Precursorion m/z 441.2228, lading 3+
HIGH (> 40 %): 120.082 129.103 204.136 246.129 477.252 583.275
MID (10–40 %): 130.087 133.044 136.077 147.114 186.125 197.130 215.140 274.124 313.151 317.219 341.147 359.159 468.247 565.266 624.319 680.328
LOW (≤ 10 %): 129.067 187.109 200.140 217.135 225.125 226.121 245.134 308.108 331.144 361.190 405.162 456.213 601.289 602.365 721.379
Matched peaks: immonium F at 120.082; y1-H2O at 129.103; y1-NH3 at 130.087; immonium C(cam) at 133.044; y1 at 147.114; y2-H2O at 186.125; y2-NH3 at 187.109; y2 at 204.136; a2 at 215.140; b2-H2O at 225.125; int(C(cam)L-CO) at 246.129; int(C(cam)L) at 274.124; int(FC(cam)) at 308.108; y3 at 317.219; int(C(cam)LG) at 331.144; int(KDD) at 359.159; y6++ at 361.190; int(PFC(cam)) at 405.162; int(KDDP) at 456.213; b4-H2O at 468.247; y4 at 477.252; b5-H2O at 583.275; b5 at 601.289; y5 at 624.319; b6-H2O at 680.328; y6 at 721.379
Putative peptide: EIKDDPFC(cam)LGK (confident)
Calculated mass: 1320.6384 Da; Error: +6.2 ppm; Explained intensity: 87%; Cleavages seen: 6 of 10; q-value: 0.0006; Order taken from the database: E1-D5

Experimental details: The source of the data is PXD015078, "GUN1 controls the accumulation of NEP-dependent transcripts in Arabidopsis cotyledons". Material from Arabidopsis thaliana was analysed. The sample: strain: Col-0; genotype: wild type; material: seedlings (cotyledons); treatment: lincomycin; time: 6 days after sowing; extract: soluble protein fraction. Enzyme: trypsin. MS instrument: Q Exactive.